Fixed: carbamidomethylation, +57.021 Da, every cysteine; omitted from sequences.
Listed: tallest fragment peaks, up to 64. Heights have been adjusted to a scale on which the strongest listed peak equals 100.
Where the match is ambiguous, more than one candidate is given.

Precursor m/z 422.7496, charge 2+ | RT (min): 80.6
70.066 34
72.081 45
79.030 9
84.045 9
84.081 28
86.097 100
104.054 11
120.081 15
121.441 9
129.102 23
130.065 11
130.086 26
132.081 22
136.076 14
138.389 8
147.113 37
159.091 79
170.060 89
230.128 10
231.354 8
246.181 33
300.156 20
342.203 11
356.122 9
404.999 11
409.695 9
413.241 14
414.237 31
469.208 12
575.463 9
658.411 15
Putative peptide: LADLWVK
Conf.: likely, 75%
Other candidates: IADLWVK [long shot, 20%]
I/L variants: identical fragment masses.
Neutral mass: 843.485 Da
Matched peaks (top candidate):
70.066 34 none
72.081 45 V immonium
79.030 9 none
84.045 9 none
84.081 28 K-NH3 immonium
86.097 100 L/I immonium
104.054 11 none
120.081 15 none
121.441 9 none
129.102 23 y1-H2O
130.065 11 none
130.086 26 y1-NH3
132.081 22 none
136.076 14 none
138.389 8 none
147.113 37 y1
159.091 79 W immonium
170.060 89 none
230.128 10 none
231.354 8 none
246.181 33 y2
300.156 20 b3
342.203 11 none
356.122 9 none
404.999 11 none
409.695 9 none
413.241 14 b4
414.237 31 precursor-NH3^2+
469.208 12 none
575.463 9 none
658.411 15 none

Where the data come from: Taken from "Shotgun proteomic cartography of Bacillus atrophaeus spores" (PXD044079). Organism of origin: Bacillus atrophaeus ATCC 9372. The sample: strain: ATCC 9372; material: spores; extract: SDS-PAGE single band, trypsin digest. The peptides result from digestion with trypsin. The instrument used was Q Exactive HF.